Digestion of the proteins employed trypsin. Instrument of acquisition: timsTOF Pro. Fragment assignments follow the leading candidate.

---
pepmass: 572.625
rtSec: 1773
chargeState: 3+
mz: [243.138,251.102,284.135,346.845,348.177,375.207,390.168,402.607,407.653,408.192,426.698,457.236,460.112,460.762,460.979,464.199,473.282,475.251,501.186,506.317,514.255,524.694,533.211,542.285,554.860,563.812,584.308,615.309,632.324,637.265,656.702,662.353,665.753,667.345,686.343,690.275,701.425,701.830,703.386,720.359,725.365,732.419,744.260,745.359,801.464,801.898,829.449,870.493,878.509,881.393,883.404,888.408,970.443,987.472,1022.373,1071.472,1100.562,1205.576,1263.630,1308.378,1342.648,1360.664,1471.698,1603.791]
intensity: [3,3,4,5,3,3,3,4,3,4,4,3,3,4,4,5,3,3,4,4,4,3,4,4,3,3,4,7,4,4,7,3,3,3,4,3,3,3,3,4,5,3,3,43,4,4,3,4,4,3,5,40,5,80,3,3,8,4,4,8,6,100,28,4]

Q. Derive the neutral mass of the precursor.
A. 1714.853 Da, i.e. (m/z − 1.00728) × 3.

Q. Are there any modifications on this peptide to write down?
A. None to report.

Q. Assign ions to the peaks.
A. 1360.664 (y12), 987.472 (y9), 745.359 (y13++), 888.408 (y8), 1471.698 (y13-H2O), 1100.562 (y10), 615.309 (y5), 1342.648 (y12-H2O), 970.443 (y9-NH3), 686.343 (y6), 801.898 (y14++), 514.255 (y4), 1263.630 (y11), 390.168 (internal EPY)

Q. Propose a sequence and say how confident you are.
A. LLEPYLVSDATMAHR (confidence 90%)

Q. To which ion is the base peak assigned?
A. Peak at m/z 1360.664, assigned y12: the last 12 residues (PYLVSDATMAHR), charge 1+.